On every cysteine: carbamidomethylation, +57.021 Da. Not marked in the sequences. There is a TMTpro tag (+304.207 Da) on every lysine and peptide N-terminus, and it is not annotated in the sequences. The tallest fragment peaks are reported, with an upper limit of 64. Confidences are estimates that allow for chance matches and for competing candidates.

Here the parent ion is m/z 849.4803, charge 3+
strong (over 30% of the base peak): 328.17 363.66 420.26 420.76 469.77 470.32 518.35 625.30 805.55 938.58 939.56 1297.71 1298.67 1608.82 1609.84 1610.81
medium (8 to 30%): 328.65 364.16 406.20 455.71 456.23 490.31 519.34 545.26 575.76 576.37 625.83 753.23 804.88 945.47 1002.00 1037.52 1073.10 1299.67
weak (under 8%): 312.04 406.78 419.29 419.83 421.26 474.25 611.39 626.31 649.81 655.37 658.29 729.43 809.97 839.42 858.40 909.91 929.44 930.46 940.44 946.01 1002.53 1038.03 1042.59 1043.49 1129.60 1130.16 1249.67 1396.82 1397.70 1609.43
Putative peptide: GGVHALVPDVPSALAEAIAALRD
Confidence in the match: 99%
Also possible: nothing close
Mods: only the fixed ones
Monoisotopic mass: 2545.4189 Da
Mass error: +0.1 ppm
Explained intensity: 54%
Backbone bonds with an ion: 16 of 22
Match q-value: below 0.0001
Protein: Formiminoglutamic iminohydrolase (KY5_3256c, A0A291QA06)
Neutral mass: 2545.419 Da
Order taken from the database: G1-G2, P8-D9, P11-A13, L21-D23
Labelled peaks: 474.25 [y4], 545.26 [y5 +A], 658.29 [y6 +I], 729.43 [y7 +A], 858.40 [y8 +E], 929.44 [y9 +A], 1042.59 [y10 +L], 1297.71 [y13 +PSA], 1396.82 [y14 +V], 1608.82 [y16 +PD], 804.88 [y16(2+)], 419.29 [b2 +GG], 518.35 [b3 +V], 655.37 [b4 +H], 328.17 [b4(2+)], 363.66 [b5(2+) +A], 839.42 [b6 +L], 420.26 [b6(2+)], 938.58 [b7 +V], 469.77 [b7(2+)], 575.76 [b9(2+) +PD], 1249.67 [b10 +V], 625.30 [b10(2+)], 753.23 [b13(2+) +PSA], 945.47 [b17(2+)], 1002.00 [b18(2+) +I], 1037.52 [b19(2+) +A], 1073.10 [b20(2+) +A], 456.23 [y4-H2O], 490.31 [a3], 519.34 [b3 isotope], 939.56 [b7 isotope], 1043.49 [y10 isotope], 1397.70 [y14 isotope]

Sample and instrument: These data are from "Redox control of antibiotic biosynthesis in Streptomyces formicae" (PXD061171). This sample is of Streptomyces formicae origin. The sample: material: whole-cell biomass; medium: SFM agar; time: 5 days growth. Proteolysis: trypsin. Instrument: Orbitrap Eclipse, CID. Fragment m/z values are accurate only to about 0.5.